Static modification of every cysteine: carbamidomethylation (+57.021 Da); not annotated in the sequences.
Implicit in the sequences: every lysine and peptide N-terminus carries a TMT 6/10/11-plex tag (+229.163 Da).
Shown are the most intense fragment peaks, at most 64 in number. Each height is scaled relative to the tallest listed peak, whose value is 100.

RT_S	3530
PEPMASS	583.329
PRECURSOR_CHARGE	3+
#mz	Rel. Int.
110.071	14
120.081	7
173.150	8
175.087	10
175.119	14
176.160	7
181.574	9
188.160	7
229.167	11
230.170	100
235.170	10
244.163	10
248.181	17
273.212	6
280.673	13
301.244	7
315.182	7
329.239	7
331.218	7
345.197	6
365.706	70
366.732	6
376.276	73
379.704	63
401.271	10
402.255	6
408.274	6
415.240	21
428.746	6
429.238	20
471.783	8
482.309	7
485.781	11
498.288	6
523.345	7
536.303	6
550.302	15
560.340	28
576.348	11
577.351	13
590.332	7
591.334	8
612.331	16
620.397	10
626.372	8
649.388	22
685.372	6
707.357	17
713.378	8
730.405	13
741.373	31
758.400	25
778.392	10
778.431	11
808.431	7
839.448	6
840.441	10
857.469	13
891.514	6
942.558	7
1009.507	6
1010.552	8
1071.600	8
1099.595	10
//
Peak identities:
  230.170 tag ion
  315.182 b3^2
  376.276 y1
  379.704 b4^2
  429.238 b5^2
  485.781 b6^2
  498.288 b2-NH3
  550.302 b7^2
  560.340 y2-H2O
  612.331 b3-NH3
  649.388 y3
  730.405 a4
  741.373 b4-NH3
  758.400 b4
  778.431 y4
  840.441 b5-NH3
  857.469 b5
  891.514 y5
  1071.600 a7
  1099.595 b7
Candidate sequences: {"RENEVLEAW[Oxidation]K": 0.75}
Measured neutral mass: 1746.965 Da

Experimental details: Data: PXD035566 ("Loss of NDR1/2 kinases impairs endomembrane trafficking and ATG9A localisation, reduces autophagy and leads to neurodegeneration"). Source species: Mus musculus. Digestion of the proteins employed trypsin. Acquired on Orbitrap Eclipse with HCD.